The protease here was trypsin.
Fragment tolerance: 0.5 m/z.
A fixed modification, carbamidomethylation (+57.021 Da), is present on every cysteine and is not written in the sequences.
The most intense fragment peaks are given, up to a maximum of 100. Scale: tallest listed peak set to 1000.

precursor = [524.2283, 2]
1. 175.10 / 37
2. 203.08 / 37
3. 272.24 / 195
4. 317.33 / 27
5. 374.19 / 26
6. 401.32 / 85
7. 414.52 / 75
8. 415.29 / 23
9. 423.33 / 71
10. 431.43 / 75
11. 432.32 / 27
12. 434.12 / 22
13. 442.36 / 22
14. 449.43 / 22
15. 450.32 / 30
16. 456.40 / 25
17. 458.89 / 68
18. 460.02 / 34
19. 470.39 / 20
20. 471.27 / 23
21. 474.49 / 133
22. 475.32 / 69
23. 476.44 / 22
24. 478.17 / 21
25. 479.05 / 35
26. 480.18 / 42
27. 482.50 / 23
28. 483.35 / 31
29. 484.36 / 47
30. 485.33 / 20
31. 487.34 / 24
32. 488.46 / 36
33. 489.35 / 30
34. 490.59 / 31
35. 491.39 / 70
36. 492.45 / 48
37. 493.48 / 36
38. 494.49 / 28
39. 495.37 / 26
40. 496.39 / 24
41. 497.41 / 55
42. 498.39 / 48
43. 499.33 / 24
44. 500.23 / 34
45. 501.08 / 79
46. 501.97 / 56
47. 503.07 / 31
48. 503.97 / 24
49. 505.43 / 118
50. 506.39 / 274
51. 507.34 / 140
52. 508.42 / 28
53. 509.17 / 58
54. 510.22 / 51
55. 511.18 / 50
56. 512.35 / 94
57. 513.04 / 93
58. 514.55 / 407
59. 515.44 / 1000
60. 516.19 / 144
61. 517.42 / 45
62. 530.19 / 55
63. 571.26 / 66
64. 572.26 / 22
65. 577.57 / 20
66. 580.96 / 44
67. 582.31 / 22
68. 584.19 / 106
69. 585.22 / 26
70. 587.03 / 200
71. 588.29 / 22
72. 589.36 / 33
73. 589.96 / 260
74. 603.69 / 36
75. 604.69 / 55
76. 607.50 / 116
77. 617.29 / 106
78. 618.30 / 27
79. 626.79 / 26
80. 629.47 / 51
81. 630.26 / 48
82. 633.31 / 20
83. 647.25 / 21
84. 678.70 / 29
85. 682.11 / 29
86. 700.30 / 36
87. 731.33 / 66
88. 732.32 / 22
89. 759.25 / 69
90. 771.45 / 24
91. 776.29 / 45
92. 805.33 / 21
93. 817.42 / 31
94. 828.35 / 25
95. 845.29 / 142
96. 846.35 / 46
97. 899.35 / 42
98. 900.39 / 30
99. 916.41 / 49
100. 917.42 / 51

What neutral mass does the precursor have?
Neutral mass = 2 × (m/z − 1.00728) = 1046.442 Da.

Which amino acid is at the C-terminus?
R, that is, arginine.

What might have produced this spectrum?
MANNSEEPR, 99%

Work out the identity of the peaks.
272.24 is y2, 401.32 is y3, 617.29 is y5, 731.33 is y6, 845.29 is y7, 916.41 is y8, 203.08 is b2, 317.33 is b3, 647.25 is b6, 776.29 is b7, 512.35 is y4-H2O, 500.23 is b5-H2O, 515.44 is precursor-H2O++, 618.30 is y5 M+1, 732.32 is y6 M+1, 846.35 is y7 M+1